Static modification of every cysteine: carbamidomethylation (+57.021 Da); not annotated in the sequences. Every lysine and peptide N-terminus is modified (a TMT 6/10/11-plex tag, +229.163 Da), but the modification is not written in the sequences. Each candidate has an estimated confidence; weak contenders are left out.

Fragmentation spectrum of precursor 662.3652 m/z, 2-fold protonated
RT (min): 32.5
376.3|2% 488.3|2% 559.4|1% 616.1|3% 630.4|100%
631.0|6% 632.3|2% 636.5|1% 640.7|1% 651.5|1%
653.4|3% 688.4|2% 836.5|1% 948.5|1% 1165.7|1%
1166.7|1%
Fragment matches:
mz,ion
653.4,precursor-H2O^2
376.3,y1
688.4,b4
488.3,b2
559.4,b3
636.5,y3
Peptide call: EEAEM(+15.99)LK (confidence 0.90)
Modifications: oxidation on M5; Elemental formula: C51[13C]8H100N10[15N]2O19S; Matched intensity: 8%; Bonds covered: 4 of 6; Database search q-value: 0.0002; Order not shown by the fragments: E1-E2, M5-L6

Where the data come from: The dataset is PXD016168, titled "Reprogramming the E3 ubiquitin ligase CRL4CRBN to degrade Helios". Sample source (organism): Homo sapiens. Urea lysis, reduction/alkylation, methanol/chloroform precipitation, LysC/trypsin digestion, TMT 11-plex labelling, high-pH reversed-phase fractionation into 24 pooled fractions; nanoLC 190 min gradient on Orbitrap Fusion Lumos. Recorded for this sample: run type: fraction series; strain: Jurkat; material: cells; health: T-cell acute lymphoblastic leukemia cell line; time: 4 hours; tmt channels: vehicle (DMSO) x3, ALV1 1 µM, ALV2 1 µM; fraction: 16. Proteolytic enzyme: trypsin. Spectra from Orbitrap Fusion Lumos, fragmentation method CID. MS2 resolution: low (0.5 m/z tolerance).